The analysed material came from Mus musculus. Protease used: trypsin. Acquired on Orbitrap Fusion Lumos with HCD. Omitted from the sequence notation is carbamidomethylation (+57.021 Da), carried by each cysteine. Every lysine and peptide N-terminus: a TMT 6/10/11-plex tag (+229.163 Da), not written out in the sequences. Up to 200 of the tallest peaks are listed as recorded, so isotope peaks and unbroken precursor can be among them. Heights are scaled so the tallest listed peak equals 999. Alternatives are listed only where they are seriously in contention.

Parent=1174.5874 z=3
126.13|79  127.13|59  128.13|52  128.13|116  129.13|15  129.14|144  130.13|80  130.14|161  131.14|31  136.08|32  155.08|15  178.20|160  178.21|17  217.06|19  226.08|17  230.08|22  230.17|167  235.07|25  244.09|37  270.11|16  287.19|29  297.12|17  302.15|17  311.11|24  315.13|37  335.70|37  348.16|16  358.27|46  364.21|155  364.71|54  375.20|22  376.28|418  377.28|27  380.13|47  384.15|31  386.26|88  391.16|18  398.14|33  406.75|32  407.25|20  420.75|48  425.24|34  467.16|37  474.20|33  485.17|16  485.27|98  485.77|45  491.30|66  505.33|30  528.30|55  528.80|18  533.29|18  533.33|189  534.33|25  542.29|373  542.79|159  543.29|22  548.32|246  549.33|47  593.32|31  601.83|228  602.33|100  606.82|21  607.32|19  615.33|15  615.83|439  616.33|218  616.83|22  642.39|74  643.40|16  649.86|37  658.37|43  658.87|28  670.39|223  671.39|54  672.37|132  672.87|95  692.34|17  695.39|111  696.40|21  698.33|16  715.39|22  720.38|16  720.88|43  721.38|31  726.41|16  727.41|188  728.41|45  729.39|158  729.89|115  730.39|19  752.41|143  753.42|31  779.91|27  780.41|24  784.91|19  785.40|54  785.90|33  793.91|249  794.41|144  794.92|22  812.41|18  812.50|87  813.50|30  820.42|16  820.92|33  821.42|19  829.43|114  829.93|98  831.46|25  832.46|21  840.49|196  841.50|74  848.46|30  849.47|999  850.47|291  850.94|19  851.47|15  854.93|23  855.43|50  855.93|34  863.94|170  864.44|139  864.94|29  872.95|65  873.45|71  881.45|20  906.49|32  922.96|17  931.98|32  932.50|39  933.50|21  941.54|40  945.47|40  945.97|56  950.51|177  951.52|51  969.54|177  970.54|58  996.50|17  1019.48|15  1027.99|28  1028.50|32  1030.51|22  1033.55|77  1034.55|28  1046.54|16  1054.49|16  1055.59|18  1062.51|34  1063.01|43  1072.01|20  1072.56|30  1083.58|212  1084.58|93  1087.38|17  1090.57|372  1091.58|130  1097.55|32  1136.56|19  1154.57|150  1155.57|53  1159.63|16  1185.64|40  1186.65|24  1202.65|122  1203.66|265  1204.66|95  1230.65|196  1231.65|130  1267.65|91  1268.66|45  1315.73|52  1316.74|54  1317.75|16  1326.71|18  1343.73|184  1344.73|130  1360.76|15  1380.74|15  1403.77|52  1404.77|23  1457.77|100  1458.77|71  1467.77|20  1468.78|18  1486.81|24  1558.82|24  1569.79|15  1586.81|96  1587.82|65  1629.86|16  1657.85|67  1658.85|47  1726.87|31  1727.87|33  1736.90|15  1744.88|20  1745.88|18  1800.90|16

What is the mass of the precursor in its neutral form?
First m/z − 1.00728, then × 3: 3520.740 Da.

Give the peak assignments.
376.28 = y1, 491.30 = y2, 548.32 = y3, 695.39 = y4, 752.41 = y5, 849.47 = y6, 425.24 = y6++, 950.51 = y7, 1097.55 = y8, 1154.57 = y9, 1267.65 = y10, 1380.74 = y11, 1467.77 = y12, 287.19 = b1, 386.26 = b2, 533.33 = b3, 670.39 = b4, 335.70 = b4++, 727.41 = b5, 364.21 = b5++, 840.49 = b6, 420.75 = b6++, 969.54 = b7, 485.27 = b7++, 1083.58 = b8, 542.29 = b8++, 1230.65 = b9, 615.83 = b9++, 1343.73 = b10, 672.37 = b10++, 1457.77 = b11, 729.39 = b11++, 1586.81 = b12, 793.91 = b12++, 1657.85 = b13, 829.43 = b13++, 1744.88 = b14, 872.95 = b14++, 1027.99 = b16++, 831.46 = y6-H2O, 932.50 = y7-H2O, 1033.55 = y8-CH4SO, 1090.57 = y9-CH4SO, 1136.56 = y9-H2O, 1203.66 = y10-CH4SO, 1316.74 = y11-CH4SO, 1403.77 = y12-CH4SO, 1800.90 = y15-CH4SO, 533.29 = b8-H2O++, 606.82 = b9-H2O++, 1326.71 = b10-NH3, 720.38 = b11-H2O++, 720.88 = b11-NH3++, 1569.79 = b12-NH3, 784.91 = b12-H2O++, 785.40 = b12-NH3++, 820.42 = b13-H2O++, 820.92 = b13-NH3++, 1726.87 = b14-H2O, 863.94 = b14-H2O++, 945.47 = b15-H2O++, 1019.48 = b16-NH3++, 1062.51 = b17-H2O++, 358.27 = a2, 505.33 = a3, 642.39 = a4, 812.50 = a6, 941.54 = a7, 1055.59 = a8, 1202.65 = a9, 1315.73 = a10, 1558.82 = a12, 1629.86 = a13, 155.08 = int. PG, 217.06 = int. M[+15.9949]S-H2O, 226.08 = int. EN-H2O, 235.07 = int. M[+15.9949]S, 244.09 = int. EN, 297.12 = int. NEA-H2O, 302.15 = int. PGF, 311.11 = int. YM[+15.9949], 315.13 = int. NEA, 348.16 = int. M[+15.9949]SI, 375.20 = int. NFI, 380.13 = int. SYM[+15.9949]-H2O, 391.16 = int. ENF, 398.14 = int. SYM[+15.9949], 474.20 = int. PGFGD, 485.17 = int. SYM[+15.9949]S, 136.08 = immonium Y, 230.17 = whole tag, 126.13 = reporter, 127.13 = reporter, 128.13 = reporter, 128.13 = reporter, 129.13 = reporter, 129.14 = reporter, 130.13 = reporter, 130.14 = reporter, 131.14 = reporter, 364.71 = b5++ isotope, 377.28 = y1 isotope, 485.77 = b7++ isotope, 534.33 = b3 isotope, 542.79 = b8++ isotope, 543.29 = b8++ 2nd isotope, 549.33 = y3 isotope, 616.33 = b9++ isotope, 616.83 = b9++ 2nd isotope, 643.40 = a4 isotope, 671.39 = b4 isotope, 672.87 = b10++ isotope, 696.40 = y4 isotope, 721.38 = b11-NH3++ isotope, 728.41 = b5 isotope, 729.89 = b11++ isotope, 730.39 = b11++ 2nd isotope, 753.42 = y5 isotope, 785.90 = b12-NH3++ isotope, 794.41 = b12++ isotope, 794.92 = b12++ 2nd isotope, 813.50 = a6 isotope, 821.42 = b13-NH3++ isotope, 829.93 = b13++ isotope, 832.46 = y6-H2O isotope, 841.50 = b6 isotope, 850.47 = y6 isotope, 851.47 = y6 2nd isotope, 864.44 = b14-H2O++ isotope, 864.94 = b14-H2O++ 2nd isotope, 873.45 = b14++ isotope, 945.97 = b15-H2O++ isotope, 951.52 = y7 isotope, 970.54 = b7 isotope, 1028.50 = b16++ isotope, 1034.55 = y8-CH4SO isotope, 1063.01 = b17-H2O++ isotope, 1084.58 = b8 isotope, 1091.58 = y9-CH4SO isotope, 1155.57 = y9 isotope, 1204.66 = y10-CH4SO isotope, 1231.65 = b9 isotope, 1268.66 = y10 isotope, 1317.75 = y11-CH4SO isotope, 1344.73 = b10 isotope, 1404.77 = y12-CH4SO isotope, 1458.77 = b11 isotope, 1468.78 = y12 isotope, 1587.82 = b12 isotope, 1658.85 = b13 isotope, 1727.87 = b14-H2O isotope, 1745.88 = b14 isotope

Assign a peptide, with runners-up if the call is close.
1. GVFHGIENFINEASYM[+15.9949]SILGM[+15.9949]TPGFGDK, 99%

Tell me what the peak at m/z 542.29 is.
The peak at m/z 542.29 belongs to b8++, i.e. the first 8 residues (GVFHGIEN), charge 2+.

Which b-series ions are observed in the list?
b1, b2, b3, b4, b5, b6, b7, b8, b9, b10, b11, b12, b13, b14 and b16.

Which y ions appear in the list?
y1, y2, y3, y4, y5, y6, y7, y8, y9, y10, y11 and y12.